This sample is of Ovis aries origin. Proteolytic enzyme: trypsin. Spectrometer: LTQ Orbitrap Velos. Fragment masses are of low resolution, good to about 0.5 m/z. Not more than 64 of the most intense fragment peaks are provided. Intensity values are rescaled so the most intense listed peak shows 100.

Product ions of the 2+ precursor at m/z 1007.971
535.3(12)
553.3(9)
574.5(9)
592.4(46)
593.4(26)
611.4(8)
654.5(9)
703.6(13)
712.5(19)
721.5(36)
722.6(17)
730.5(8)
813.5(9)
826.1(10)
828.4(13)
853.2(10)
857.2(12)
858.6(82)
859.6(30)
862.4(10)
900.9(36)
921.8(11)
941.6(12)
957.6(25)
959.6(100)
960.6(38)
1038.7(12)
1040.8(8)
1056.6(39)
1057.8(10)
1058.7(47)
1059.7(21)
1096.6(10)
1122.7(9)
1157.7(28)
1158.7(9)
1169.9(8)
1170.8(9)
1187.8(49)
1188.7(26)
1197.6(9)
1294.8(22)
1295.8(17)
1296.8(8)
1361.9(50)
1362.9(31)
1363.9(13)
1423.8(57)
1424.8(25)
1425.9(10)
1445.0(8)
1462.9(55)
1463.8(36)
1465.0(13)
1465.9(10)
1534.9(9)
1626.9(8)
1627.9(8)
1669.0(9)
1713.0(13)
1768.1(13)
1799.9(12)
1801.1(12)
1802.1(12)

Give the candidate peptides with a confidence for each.
1) SKSSYTC[Propionamide]EVTHEGSTVTK, probability 0.90

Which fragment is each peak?
* 553.3 = b5
* 574.5 = y6-H2O
* 592.4 = y6
* 654.5 = b6
* 703.6 = y7-H2O or b12-H2O(2+)
* 712.5 = b12(2+)
* 721.5 = y7
* 722.6 = y7+i
* 813.5 = y14(2+)
* 828.4 = b7
* 857.2 = y15(2+)
* 858.6 = y8
* 859.6 = y8+i
* 900.9 = y16(2+)
* 957.6 = b8
* 959.6 = y9
* 960.6 = y9+i
* 1038.7 = b9-H2O
* 1056.6 = b9
* 1057.8 = b9+i
* 1058.7 = y10
* 1059.7 = y10+i
* 1157.7 = b10
* 1158.7 = b10+i
* 1187.8 = y11
* 1188.7 = y11+i
* 1294.8 = b11
* 1295.8 = b11+i
* 1361.9 = y12
* 1362.9 = y12+i
* 1423.8 = b12
* 1424.8 = b12+i
* 1462.9 = y13
* 1463.8 = y13+i
* 1713.0 = y15
* 1799.9 = y16
* 1801.1 = y16+i